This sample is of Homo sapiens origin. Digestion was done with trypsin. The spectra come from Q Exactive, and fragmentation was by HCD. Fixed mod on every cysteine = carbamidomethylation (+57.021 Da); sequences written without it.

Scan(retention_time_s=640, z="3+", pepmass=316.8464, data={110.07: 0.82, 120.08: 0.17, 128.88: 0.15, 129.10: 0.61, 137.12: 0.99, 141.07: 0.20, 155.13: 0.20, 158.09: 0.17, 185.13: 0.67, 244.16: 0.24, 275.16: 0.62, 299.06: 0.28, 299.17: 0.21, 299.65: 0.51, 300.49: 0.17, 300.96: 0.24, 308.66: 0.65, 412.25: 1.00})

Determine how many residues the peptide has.
Number of residues: 8.

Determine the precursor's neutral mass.
947.517 Da, the result of (m/z minus 1.00728) times 3.

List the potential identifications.
IANTHLNR[Label:13C(6)15N(4)]
Confidence: 0.98

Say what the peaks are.
110.07 imm(H)
185.13 b2+
275.16 y4++
299.17 b3+
412.25 y3+

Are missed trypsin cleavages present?
Missed cleavages: none.

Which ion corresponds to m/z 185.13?
It is b2+ at m/z 185.13: the first 2 residues (IA), charge 1+.

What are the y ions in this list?
y3 and y4.

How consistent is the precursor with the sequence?
Error -0.3 ppm vs. calculated m/z 316.8465.